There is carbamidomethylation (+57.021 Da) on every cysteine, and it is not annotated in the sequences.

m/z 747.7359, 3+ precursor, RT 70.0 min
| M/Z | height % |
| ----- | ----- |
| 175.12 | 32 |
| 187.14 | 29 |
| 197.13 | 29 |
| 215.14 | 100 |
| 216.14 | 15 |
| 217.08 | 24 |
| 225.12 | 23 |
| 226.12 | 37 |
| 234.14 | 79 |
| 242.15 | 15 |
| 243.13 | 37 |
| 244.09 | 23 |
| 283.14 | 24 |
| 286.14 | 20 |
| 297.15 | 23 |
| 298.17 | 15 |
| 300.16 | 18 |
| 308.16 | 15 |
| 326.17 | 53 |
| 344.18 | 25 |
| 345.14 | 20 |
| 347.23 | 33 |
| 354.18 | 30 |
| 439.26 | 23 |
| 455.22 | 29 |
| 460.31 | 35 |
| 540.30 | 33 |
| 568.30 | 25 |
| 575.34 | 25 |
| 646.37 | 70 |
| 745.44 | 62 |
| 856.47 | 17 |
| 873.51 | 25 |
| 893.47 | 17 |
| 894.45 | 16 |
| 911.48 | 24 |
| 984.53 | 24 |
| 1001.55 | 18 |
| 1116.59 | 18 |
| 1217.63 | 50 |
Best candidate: ELTLTGPQAITDQQVADLISK
Estimated probability: 99%
PTMs: none; Error: -1.8 ppm; Bonds covered: 13 of 20; Protein's organism: Phaeodactylum tricornutum; Precursor neutral mass: 2240.186 Da
Assigned peaks: a2 = 215.14, y2-H2O = 216.14, int TD = 217.08, b2-H2O = 225.12, int PQ = 226.12, y2 = 234.14, b2 = 243.13, int DQ = 244.09, int GPQ = 283.14, int VAD = 286.14, int PQA = 297.15, int ADL = 300.16, b3-H2O = 326.17, b3 = 344.18, int TDQ = 345.14, y3 = 347.23, int GPQA = 354.18, b4-H2O = 439.26, y4 = 460.31, b5-H2O = 540.30, y5 = 575.34, y6 = 646.37, y7 = 745.44, y8-NH3 = 856.47, y8 = 873.51, b9-H2O = 893.47, b9-NH3 = 894.45, b9 = 911.48, y9-NH3 = 984.53, y9 = 1001.55, y10 = 1116.59, y11 = 1217.63

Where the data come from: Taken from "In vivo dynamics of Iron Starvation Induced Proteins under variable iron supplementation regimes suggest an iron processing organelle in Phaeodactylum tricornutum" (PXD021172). Source organism: Phaeodactylum tricornutum. Sample conditions: material: cells. The peptides result from digestion with trypsin. The peptides were measured on Q Exactive Plus.